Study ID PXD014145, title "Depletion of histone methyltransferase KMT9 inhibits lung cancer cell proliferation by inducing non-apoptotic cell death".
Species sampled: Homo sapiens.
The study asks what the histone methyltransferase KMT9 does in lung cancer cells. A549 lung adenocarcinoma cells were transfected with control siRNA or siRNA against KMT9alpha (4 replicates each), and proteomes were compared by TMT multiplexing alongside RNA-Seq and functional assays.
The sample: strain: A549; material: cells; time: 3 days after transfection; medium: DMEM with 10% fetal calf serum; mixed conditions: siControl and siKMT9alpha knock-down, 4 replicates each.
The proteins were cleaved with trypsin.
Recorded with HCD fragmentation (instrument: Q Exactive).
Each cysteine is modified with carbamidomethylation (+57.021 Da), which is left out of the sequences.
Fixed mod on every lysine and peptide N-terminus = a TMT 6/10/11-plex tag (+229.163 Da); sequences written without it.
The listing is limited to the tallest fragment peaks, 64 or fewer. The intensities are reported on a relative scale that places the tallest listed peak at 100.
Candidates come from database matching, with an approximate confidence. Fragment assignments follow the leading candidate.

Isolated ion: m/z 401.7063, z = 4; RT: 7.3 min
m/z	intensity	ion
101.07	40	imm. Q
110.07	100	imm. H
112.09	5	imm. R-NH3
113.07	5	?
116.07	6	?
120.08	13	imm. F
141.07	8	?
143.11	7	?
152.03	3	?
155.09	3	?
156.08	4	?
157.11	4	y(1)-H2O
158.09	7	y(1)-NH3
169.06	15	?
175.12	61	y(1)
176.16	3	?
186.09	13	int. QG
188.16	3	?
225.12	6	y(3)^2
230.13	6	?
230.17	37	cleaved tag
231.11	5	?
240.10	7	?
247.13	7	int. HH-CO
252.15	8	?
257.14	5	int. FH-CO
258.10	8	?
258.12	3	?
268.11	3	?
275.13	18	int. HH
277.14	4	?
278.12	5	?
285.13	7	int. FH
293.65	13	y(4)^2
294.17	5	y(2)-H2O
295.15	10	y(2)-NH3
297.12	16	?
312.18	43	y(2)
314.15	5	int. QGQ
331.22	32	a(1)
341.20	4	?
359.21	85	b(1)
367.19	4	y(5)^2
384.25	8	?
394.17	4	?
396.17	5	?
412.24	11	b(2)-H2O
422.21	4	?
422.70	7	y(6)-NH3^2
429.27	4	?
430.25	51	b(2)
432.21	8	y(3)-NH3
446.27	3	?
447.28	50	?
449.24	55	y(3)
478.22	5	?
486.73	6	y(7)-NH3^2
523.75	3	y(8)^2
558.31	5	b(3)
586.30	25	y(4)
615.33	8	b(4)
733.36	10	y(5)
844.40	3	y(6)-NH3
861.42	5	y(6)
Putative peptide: EAQGQQFHHHR (prob. 99%)
Chemical formula: C66[13C]4H103N24[15N]O19
Explained intensity: 77%
Bond coverage: 10 of 10
Protein: Protein FAM83G (FAM83G, A6ND36)
Organism: Homo sapiens